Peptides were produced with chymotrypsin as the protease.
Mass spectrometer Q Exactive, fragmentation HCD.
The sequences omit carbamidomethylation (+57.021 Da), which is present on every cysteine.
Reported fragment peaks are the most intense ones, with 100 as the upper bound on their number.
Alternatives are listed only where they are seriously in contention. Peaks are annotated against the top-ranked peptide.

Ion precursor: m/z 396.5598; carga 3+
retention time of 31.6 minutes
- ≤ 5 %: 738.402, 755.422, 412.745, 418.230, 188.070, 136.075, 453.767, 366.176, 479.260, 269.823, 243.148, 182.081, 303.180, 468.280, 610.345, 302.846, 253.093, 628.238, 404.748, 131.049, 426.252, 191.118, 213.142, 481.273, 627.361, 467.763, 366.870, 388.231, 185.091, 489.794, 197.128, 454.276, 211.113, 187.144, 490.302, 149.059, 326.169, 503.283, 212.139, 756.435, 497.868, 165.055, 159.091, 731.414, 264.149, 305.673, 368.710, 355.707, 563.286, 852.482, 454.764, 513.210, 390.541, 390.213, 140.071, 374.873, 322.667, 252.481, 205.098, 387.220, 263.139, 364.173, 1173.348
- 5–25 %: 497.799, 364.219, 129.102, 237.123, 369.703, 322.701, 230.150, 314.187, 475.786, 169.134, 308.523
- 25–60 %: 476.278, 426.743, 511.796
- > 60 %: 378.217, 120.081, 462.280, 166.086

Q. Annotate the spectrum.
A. y1 +F 166.09 | y2 +A 237.12 | b5++ 314.19 | b6 +Q 755.42 | b6++ 378.22 | b7 +P 852.48 | b7++ 426.74 | b8++ +V 476.28 | b9++ +A 511.80 | b5-NH3 610.35 | b5-NH3++ 305.67 | b6-NH3 738.40 | b6-NH3++ 369.70 | b7-NH3++ 418.23 | b8-NH3++ 467.76 | b9-NH3++ 503.28 | internal PV-CO 169.13 | internal PV 197.13 | Imm-F 120.08

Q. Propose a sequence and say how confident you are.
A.
1. RRSINQPVAF (99%)

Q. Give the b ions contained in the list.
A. b5, b6, b7, b8 and b9.